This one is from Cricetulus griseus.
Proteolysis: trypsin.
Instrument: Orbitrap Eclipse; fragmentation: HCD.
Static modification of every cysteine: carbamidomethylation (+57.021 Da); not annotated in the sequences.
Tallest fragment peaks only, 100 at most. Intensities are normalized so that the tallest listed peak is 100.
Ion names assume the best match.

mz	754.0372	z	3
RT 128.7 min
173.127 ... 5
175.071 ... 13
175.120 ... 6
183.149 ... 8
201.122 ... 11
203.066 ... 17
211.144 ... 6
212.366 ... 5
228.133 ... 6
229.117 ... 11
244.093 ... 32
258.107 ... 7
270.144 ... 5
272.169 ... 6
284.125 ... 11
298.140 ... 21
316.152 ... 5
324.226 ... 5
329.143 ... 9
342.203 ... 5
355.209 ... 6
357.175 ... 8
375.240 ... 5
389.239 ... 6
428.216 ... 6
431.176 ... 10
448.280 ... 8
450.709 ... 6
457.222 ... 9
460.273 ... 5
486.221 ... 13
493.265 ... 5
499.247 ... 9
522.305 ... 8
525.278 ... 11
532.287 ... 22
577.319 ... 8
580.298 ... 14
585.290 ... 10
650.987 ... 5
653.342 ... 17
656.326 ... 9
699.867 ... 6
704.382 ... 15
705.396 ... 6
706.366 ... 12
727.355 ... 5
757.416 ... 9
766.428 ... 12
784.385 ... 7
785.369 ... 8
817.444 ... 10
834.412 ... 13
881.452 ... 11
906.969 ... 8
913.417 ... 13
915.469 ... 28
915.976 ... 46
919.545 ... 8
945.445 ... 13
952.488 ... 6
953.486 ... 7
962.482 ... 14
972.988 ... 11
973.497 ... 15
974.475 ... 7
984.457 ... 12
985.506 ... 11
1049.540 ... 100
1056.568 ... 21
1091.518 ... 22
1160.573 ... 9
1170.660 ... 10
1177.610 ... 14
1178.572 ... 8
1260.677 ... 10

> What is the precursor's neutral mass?
2259.090 Da, obtained as 3 × (m/z − 1.00728).

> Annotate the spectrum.
y1 175.12, b2 244.09, int. PAD 284.13, int. AQE 329.14, int. LEV 342.20, b3 357.18, y3 375.24, int. EVAQ 428.22, b4 486.22, y4 522.31, y9++ 525.28, y10-H2O++ 580.30, b5 585.29, y5 653.34, b6 656.33, y6 766.43, b7 784.39, y7 881.45, b8 913.42, y8 952.49, y8 isotope 953.49, b9 984.46, y9 1049.54, y10-NH3 1160.57, y10 1177.61

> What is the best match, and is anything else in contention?
DQLEVAQEAVQPADIMFSLR (90%)
Probably co-isolated: DSLDPSFTHAMQLLSVEIEK, charge 3, m/z 754.04; its peaks: b2 203.07, b3 316.15, y3 389.24, b4 431.18, y6 704.38